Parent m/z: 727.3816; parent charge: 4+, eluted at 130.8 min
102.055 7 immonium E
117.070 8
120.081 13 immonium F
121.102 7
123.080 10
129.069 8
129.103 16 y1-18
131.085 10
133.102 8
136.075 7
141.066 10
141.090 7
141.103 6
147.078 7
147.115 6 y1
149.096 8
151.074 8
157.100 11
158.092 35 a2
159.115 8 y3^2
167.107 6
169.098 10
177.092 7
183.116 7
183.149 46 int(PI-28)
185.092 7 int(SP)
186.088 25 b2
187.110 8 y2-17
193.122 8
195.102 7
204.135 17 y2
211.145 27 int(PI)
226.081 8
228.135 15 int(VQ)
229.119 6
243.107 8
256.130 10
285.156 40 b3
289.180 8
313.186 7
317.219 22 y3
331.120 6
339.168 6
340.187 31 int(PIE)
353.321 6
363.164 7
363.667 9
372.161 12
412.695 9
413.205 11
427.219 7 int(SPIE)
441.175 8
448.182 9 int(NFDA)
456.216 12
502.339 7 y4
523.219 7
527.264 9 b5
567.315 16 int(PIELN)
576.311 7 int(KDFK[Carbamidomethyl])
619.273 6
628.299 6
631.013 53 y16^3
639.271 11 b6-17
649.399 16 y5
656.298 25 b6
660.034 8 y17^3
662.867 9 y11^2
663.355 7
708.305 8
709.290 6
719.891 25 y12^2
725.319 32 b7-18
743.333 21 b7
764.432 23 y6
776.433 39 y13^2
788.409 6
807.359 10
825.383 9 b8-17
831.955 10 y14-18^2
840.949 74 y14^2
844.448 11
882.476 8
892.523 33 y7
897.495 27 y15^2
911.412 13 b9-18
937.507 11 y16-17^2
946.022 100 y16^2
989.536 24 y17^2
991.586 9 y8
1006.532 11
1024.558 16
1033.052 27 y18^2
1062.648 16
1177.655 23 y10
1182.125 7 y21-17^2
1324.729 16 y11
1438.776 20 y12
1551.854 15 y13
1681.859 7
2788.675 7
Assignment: NAVQNESVSSPIELNFDAVKDFK[Carbamidomethyl]LGK
Est. probability: 90%
Lower-ranked matches: none found
Monoisotopic mass: 2905.4822 Da | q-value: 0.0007 | Organism: Saccharomyces cerevisiae | Measured neutral mass: 2905.497 Da | Order not fixed by the main ion series: N1-A2, Q4-N5, D17-A18

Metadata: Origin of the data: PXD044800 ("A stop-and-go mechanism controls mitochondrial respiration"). This sample is of Saccharomyces cerevisiae origin. Sample conditions: material: mitochondria. Protease used: trypsin. Instrument | Orbitrap Exploris 480.